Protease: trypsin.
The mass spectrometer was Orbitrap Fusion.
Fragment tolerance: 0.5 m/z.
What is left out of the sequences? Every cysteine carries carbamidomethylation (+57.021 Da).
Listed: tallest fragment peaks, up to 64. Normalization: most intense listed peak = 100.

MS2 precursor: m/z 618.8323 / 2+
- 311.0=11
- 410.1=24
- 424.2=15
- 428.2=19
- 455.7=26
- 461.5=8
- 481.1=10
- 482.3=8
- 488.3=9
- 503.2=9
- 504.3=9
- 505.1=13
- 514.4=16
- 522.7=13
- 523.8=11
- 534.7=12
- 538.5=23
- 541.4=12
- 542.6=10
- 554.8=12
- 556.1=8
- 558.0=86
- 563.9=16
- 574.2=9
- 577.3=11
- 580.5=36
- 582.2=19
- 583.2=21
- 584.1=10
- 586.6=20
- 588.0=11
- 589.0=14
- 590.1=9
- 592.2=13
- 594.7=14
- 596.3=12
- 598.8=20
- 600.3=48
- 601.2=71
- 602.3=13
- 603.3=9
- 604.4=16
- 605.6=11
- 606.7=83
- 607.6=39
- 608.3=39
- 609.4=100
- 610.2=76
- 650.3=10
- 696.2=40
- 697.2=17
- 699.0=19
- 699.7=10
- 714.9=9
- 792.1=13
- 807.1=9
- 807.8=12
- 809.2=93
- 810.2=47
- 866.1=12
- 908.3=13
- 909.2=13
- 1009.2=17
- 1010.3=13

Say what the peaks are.
y3 424.2 | y4 481.1 | y5 582.2 | y6 696.2 | y7 809.2 | y8 908.3 | y10++ 554.8 | y11++ 583.2 | b5 428.2 | b6 541.4 | b4-H2O 311.0 | b5-H2O 410.1 | precursor-H2O++ 609.4 | y6 13C 697.2 | y7 13C 810.2

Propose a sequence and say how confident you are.
AGVTVINTGYNK
Conf.: 99%
Competing matches: none in contention

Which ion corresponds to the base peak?
m/z 609.4, ion precursor-H2O++, the whole peptide after loss of water.

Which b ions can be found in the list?
b5 and b6.

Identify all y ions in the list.
y3, y4, y5, y6, y7, y8, y10 and y11.

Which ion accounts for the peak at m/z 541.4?
The peak at m/z 541.4 belongs to b6, i.e. the first 6 residues (AGVTVI), charge 1+.